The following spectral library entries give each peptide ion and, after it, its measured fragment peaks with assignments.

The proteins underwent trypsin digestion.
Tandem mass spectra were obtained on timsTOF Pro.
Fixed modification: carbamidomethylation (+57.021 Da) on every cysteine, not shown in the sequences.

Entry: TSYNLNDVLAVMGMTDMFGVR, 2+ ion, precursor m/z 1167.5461
331.205: 6 "y3";
352.149: 1 "b3";
466.188: 4 "b4";
478.274: 6 "y4";
534.154: 1;
534.249: 1;
548.232: 1;
551.284: 3;
556.270: 1;
561.260: 4 "b5-H2O";
579.269: 7 "b5";
609.318: 6 "y5";
631.266: 2;
676.305: 3;
693.316: 5 "b6";
702.317: 2;
704.309: 2;
720.335: 1;
723.360: 1;
724.335: 5 "y6";
725.363: 1;
744.324: 1;
788.342: 1;
790.332: 3 "b7-H2O";
791.307: 4 "b7-NH3";
808.343: 8 "b7";
825.385: 12 "y7";
840.458: 2;
862.398: 5;
872.367: 7;
879.414: 4 "a8";
889.393: 10 "b8-H2O";
907.410: 18 "b8";
938.422: 3 "y8-H2O";
956.426: 9 "y8";
956.474: 1;
970.493: 2;
984.479: 2;
985.458: 3;
988.449: 1;
1002.505: 2;
1003.486: 2;
1004.472: 3;
1013.450: 25 "y9";
1020.494: 13 "b9";
1056.518: 1;
1058.490: 1;
1074.599: 1;
1075.504: 2;
1091.528: 5 "b10";
1093.536: 3;
1144.488: 36 "y10";
1144.527: 2;
1145.528: 3;
1146.573: 1;
1172.584: 6 "b11-H2O";
1190.607: 5 "b11";
1191.601: 6 "b11 isotope";
1243.558: 7 "y11";
1244.552: 13;
1314.597: 18 "y12";
1321.629: 3 "b12";
1327.103: 1;
1379.666: 1;
1427.684: 5 "y13";
1429.682: 4;
1526.751: 1 "y14";
1869.885: 3;
1982.928: 4 "y18";
2146.006: 9 "y19";
2317.053: 14;
2334.080: 100 "precursor";
2335.180: 5
Conf.: 0.99

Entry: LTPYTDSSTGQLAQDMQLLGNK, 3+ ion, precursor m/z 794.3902
283.135: 5;
318.174: 28 "y3";
413.678: 6;
431.191: 6;
431.259: 18 "y4";
447.186: 4;
470.214: 5;
471.251: 5;
477.196: 8 "int. PYTD";
503.190: 9 "int. QDMQ";
503.228: 6;
510.311: 4;
514.762: 10 "y9-H2O^2";
521.139: 5;
525.738: 5;
526.240: 24;
528.214: 5;
544.344: 32 "y5";
561.261: 12;
564.225: 9 "int. PYTDS";
566.246: 6;
574.129: 14;
575.311: 5;
576.299: 11 "b5";
577.258: 5;
578.238: 6;
599.712: 8;
600.256: 5;
613.290: 5;
633.248: 5;
644.280: 8;
650.244: 5;
651.261: 16 "int. PYTDSS";
668.327: 5;
672.397: 15 "y6";
677.274: 8;
680.823: 7;
683.300: 6;
687.305: 17;
687.741: 5;
691.334: 5 "b6";
701.747: 10;
702.337: 4;
708.748: 9;
712.337: 7;
717.288: 6;
717.348: 6;
730.251: 19;
734.296: 20;
736.684: 5;
739.256: 10;
752.313: 14;
759.344: 6;
773.844: 5;
774.273: 6;
779.719: 6;
782.288: 8;
786.272: 27;
787.662: 4;
790.339: 10;
791.316: 8;
800.383: 17;
803.444: 20 "y7";
808.337: 11;
826.354: 10;
848.377: 6;
853.344: 4;
869.415: 4;
886.408: 7;
887.479: 8;
901.458: 5;
908.390: 5;
918.464: 91 "y8";
919.374: 5;
937.392: 59;
937.455: 9;
1022.460: 10;
1028.496: 17;
1040.494: 5;
1046.527: 94 "y9";
1050.470: 25;
1075.507: 7 "y20-NH3^2";
1100.531: 7 "y10-NH3";
1117.562: 73 "y10";
1117.594: 17;
1121.510: 14;
1124.559: 5;
1151.517: 25 "b11";
1230.645: 14 "y11";
1246.601: 10 "b12-H2O";
1264.603: 14 "b12";
1449.662: 8;
1545.597: 5;
1555.535: 11;
1573.531: 48;
1620.347: 4;
1736.772: 14;
2149.998: 21 "y20-NH3";
2167.020: 100 "y20";
2268.034: 9
Conf.: 0.99